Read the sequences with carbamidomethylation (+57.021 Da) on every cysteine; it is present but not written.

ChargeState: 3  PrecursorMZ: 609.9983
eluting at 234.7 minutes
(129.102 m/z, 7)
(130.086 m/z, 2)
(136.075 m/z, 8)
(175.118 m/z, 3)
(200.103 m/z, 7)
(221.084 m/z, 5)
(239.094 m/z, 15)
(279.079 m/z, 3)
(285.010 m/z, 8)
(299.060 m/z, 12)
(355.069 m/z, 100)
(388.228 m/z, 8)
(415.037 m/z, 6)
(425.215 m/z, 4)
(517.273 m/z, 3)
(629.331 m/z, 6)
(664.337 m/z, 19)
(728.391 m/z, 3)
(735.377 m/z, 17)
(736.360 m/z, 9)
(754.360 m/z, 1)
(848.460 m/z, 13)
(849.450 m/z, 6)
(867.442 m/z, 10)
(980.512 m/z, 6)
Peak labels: 175.118 = y1 | 388.228 = y4 | 425.215 = b8-H2O(2+) | 517.273 = y5 | 629.331 = int PSMSLL | 664.337 = y6 | 735.377 = y7 | 754.360 = b7 | 848.460 = y8 | 867.442 = b8 | 980.512 = b9
Top hit: HLTPSMSLLLAFEAAAR
Estimated confidence: confident, 99%
PTMs: none | Explained intensity: 32% | Backbone bonds with an ion: 8 of 16 | Organism: Pseudomonas putida

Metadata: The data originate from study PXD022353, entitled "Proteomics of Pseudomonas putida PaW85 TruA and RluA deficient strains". organism=Pseudomonas putida KT2440. The sample: strain: PaW85 (KT2440 isogenic); material: whole cells; genotype: truA deletion; medium: M9 glucose + casamino acids; time: mid-log phase. The protein sample was treated with trypsin for digestion. The data come from LTQ Orbitrap XL.